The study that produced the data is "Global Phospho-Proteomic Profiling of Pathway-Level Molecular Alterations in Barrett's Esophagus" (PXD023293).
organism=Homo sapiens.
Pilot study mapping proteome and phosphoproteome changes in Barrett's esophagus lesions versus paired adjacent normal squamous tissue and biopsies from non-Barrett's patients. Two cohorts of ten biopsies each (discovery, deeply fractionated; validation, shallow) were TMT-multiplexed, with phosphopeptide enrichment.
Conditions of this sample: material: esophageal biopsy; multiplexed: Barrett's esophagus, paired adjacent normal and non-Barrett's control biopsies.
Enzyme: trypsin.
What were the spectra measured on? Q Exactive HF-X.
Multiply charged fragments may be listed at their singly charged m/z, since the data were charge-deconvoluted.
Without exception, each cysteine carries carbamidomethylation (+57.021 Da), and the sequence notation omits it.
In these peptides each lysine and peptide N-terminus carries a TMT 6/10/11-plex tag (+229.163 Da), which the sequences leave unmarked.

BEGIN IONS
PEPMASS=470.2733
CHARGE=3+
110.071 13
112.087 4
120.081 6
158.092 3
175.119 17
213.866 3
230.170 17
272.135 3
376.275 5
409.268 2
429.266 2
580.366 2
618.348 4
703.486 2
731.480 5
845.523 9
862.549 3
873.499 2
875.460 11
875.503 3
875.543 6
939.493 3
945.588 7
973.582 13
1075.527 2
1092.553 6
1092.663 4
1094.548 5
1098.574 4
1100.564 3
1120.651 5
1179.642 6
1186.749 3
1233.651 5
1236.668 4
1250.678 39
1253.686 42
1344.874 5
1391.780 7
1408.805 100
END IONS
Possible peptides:
1) SGKNQFNR: 99%
Mass error: -0.5 ppm
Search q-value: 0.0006
Stretches of unproven order: S1-K3
Ion assignments:
p: 1408.805
y1: 175.119
intact tag: 230.170
b5: 973.582
b4: 845.523
a5: 945.588
F immonium: 120.081
b6: 1120.651
b3: 731.480
a6: 1092.663
R-NH3 immonium: 112.087
y1-NH3: 158.092
y2-NH3: 272.135
a3: 703.486